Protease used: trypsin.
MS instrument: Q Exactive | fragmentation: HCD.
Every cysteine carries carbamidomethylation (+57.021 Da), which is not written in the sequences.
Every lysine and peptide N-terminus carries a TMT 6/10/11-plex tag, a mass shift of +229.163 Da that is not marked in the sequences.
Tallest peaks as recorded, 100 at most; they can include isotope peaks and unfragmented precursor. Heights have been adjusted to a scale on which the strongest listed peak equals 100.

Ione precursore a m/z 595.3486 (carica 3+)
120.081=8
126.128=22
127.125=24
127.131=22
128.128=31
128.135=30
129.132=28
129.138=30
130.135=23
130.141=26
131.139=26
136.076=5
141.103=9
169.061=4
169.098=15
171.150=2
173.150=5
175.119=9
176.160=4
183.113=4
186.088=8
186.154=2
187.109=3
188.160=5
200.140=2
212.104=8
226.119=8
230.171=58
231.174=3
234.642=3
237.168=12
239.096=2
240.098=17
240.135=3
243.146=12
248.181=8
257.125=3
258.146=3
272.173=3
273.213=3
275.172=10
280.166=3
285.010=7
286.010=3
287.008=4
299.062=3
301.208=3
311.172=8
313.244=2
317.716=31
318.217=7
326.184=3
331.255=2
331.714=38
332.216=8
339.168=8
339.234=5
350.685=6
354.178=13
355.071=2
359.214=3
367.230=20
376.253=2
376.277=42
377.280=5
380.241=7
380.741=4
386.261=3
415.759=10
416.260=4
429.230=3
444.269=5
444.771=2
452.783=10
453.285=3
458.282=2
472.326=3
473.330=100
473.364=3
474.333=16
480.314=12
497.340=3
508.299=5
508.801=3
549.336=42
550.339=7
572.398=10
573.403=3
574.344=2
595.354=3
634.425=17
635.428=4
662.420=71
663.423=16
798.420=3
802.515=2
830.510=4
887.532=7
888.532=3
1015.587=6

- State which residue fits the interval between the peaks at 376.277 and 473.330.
  The difference is 97.053, which corresponds to proline (P), residue mass 97.053.

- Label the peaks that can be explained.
    376.277 y1 +K
  473.330 y2 +P
  237.168 y2(2+)
  572.398 y3 +V
  367.230 b1 +H
  480.314 b2 +L
  429.230 b5(2+) +S[Phospho]LP
  549.336 b3-H3PO4
  275.172 b3-H3PO4(2+)
  662.420 b4-H3PO4
  331.714 b4-H3PO4(2+)
  380.241 b5-H3PO4(2+)
  830.510 b6-H3PO4
  415.759 b6-H3PO4(2+)
  887.532 b7-H3PO4
  444.269 b7-H3PO4(2+)
  1015.587 b8-H3PO4
  508.299 b8-H3PO4(2+)
  339.234 a1
  141.103 internal PA-CO
  169.098 internal PA
  186.088 internal GQ
  226.119 internal PAG
  257.125 internal AGQ
  354.178 internal PAGQ
  230.171 cleaved tag
  126.128 reporter ion
  127.125 reporter ion
  127.131 reporter ion
  128.128 reporter ion
  128.135 reporter ion
  129.132 reporter ion
  129.138 reporter ion
  130.135 reporter ion
  130.141 reporter ion
  131.139 reporter ion
  231.174 cleaved tag M+1
  332.216 b4-H3PO4(2+) M+1
  377.280 y1 M+1
  380.741 b5-H3PO4(2+) M+1
  416.260 b6-H3PO4(2+) M+1
  444.771 b7-H3PO4(2+) M+1
  474.333 y2 M+1
  508.801 b8-H3PO4(2+) M+1
  550.339 b3-H3PO4 M+1
  573.403 y3 M+1
  663.423 b4-H3PO4 M+1
  888.532 b7-H3PO4 M+1

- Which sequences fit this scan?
  1. HLS[Phospho]LPAGQVVPK	0.99

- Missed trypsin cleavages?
  Missed sites: 0.